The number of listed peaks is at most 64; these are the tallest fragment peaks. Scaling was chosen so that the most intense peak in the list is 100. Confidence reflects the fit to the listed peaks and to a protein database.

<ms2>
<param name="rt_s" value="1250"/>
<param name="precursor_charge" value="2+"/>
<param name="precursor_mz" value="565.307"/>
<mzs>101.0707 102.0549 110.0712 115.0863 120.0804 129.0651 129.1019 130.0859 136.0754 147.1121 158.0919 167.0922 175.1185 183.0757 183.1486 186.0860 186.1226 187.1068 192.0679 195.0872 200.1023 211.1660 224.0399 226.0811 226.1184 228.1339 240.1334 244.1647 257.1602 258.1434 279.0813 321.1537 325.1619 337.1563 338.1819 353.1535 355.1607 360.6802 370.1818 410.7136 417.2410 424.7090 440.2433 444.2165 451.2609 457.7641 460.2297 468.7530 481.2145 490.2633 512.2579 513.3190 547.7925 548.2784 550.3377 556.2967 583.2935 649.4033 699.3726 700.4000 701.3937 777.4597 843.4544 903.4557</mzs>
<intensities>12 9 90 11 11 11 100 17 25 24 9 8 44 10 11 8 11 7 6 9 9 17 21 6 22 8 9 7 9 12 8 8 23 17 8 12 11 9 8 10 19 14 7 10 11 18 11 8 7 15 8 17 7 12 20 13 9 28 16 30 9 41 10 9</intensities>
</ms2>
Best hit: ASGHQVVIYR
Confidence: 99%
Elemental formula: C50H80N16O14
Calculated mass: 1128.6040 Da
Cleavages seen: 7 of 9
Marked peaks: immonium Q at 101.0707, immonium H at 110.0712, immonium Y at 136.0754, y1-NH3 at 158.0919, y1 at 175.1185, y2-NH3 at 321.1537, a4 at 325.1619, y2 at 338.1819, b4 at 353.1535, y3 at 451.2609, y7²⁺ at 457.7641, b5 at 481.2145, y4 at 550.3377, p-H2O²⁺ at 556.2967, y5 at 649.4033, y6 at 777.4597

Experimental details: The digesting enzyme was trypsin. Instrument = Q Exactive HF.